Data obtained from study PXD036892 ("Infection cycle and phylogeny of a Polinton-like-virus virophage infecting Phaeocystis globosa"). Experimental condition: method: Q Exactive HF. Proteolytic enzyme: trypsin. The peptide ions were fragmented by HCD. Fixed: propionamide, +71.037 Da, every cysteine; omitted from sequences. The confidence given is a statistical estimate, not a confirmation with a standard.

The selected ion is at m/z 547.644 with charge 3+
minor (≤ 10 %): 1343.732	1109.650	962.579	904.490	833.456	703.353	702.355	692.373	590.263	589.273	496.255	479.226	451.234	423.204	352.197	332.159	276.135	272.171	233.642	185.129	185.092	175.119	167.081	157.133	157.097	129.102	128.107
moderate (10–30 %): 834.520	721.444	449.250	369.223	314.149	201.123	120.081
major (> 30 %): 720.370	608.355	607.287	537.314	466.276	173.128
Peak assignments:
175.119  y1
272.171  y2
369.223  y3
466.276  y4
233.642  y4 2+
537.314  y5
608.355  y6
834.520  y8
962.579  y9
1109.650  y10
201.123  b2
352.197  y3-NH3
449.250  y4-NH3
173.128  a2
157.097  internal PS-CO
157.133  internal LA-CO
167.081  internal PS-H2O
185.092  internal PS
185.129  internal LA
276.135  internal FQ
314.149  internal PSF-H2O
332.159  internal PSF
423.204  internal FFQ
479.226  internal PSFF
607.287  internal PSFFQ
720.370  internal PSFFQI
120.081  F immonium
Top candidate: TVPSFFQILAAPPPR
How sure: 0.99
Modified residues: none
Molecular formula: C79H121N19O19
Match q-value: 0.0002
From protein: Enolpyruvate transferase domain-containing protein (PANT1444_LOCUS4206, A0A7S0HG39)
Location: 118-132
Precursor neutral mass: 1639.910 Da
Residues whose order the peaks leave open: T1-V2, P3-F5